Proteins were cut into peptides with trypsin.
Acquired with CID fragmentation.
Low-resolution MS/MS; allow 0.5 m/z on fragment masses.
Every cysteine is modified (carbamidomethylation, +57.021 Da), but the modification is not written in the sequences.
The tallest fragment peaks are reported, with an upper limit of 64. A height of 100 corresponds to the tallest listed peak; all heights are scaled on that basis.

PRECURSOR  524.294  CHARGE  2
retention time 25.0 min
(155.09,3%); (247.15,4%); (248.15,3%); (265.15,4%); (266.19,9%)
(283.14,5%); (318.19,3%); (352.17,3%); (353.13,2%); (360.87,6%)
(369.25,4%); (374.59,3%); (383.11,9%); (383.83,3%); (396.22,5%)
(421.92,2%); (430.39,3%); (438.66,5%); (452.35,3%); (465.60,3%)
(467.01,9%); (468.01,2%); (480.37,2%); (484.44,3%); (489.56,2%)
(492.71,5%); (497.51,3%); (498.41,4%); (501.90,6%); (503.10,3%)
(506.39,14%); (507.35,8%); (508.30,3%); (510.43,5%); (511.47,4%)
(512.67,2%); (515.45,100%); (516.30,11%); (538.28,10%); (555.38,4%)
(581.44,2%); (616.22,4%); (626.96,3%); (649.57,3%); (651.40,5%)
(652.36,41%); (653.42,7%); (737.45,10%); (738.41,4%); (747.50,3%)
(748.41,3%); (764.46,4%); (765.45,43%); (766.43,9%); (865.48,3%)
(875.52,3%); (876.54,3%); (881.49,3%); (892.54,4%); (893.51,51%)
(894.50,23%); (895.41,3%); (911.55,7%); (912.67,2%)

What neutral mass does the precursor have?
The expression (m/z − 1.00728) × 2 evaluates to 1046.573 Da.

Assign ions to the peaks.
y1 +K(+8.01) 155.09, y2 +Q 283.14, y3 +L 396.22, y5 +AN 581.44, y7 +WN 881.49, b4 538.28, b5 +N 652.36, b6 +L 765.45, b6²⁺ 383.11, b7 +Q 893.51, y2-H2O 265.15, y2-NH3 266.19, b6-H2O 747.50, b7-H2O 875.52, a6 737.45, a7 865.48, parent-H2O²⁺ 515.45, b5 isotope 653.42, b6 isotope 766.43, b7 isotope 894.50

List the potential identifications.
R(+10.01)WNANLQK(+8.01), 99%

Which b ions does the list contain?
b4, b5, b6 and b7.